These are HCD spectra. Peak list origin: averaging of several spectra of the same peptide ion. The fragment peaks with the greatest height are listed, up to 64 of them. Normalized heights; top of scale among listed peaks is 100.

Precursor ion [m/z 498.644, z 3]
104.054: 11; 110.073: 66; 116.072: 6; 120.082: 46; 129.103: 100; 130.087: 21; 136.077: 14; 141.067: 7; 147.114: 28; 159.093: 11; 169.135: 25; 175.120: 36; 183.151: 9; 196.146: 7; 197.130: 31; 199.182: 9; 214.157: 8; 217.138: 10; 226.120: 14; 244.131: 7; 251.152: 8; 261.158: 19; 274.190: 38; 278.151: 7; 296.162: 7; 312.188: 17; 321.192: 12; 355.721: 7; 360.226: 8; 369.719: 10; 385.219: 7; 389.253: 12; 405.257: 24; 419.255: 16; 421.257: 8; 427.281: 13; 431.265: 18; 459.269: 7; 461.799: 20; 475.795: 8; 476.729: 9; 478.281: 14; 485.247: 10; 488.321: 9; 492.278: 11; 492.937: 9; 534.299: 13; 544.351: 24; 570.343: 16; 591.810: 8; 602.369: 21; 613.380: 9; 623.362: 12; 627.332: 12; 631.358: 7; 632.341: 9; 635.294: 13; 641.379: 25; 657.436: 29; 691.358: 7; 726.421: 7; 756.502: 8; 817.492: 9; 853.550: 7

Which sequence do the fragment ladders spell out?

The precursor ion at m/z 498.644 carries charge 3+, so its neutral mass is 1492.910 Da.

y ladder as read from the C-terminus, with water plus a proton (19.018) as the base:
y1 147.114: +128.096 = K
y2 261.158: +114.044 = N
y3 360.226: +99.068 = V
y4 431.265: +71.039 = A
y5 544.351: +113.086 = L/I
y6 657.436: +113.085 = L/I
y7 756.502: +99.066 = V
y8 853.550: +97.048 = P
The whole peptide (MH+) lies 640.37 above the last y ion, matching a stretch of undetermined residues

b ions read from the N-terminal end; the starting point is a proton (1.007):
b? 385.219: +384.212 = a stretch of undetermined residues
b? 570.343: +185.124 = a gap (could be G + K, in either order)
b? 641.379: +71.036 = A

Sequence with mass gaps: <gap 384.212><gap 185.124>APVLLAVNK. I and L are not distinguished.

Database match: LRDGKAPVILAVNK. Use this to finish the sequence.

LRD accounts for the 384.212 gap (calc. 384.212).
GK accounts for the 185.124 gap (calc. 185.116).
Calculated mass 1492.909 Da; observed 1492.910 Da.

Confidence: high
Ions assigned:
129.103 y1-H2O
130.087 y1-NH3
147.114 y1
244.131 y2-NH3
261.158 y2
312.188 b6-H2O²⁺
321.192 b6²⁺
360.226 y3
369.719 b7²⁺
385.219 b3
419.255 b8²⁺
427.281 y8²⁺
431.265 y4
475.795 b9²⁺
544.351 y5
570.343 b5
613.380 a6
623.362 b6-H2O
641.379 b6
657.436 y6
756.502 y7
853.550 y8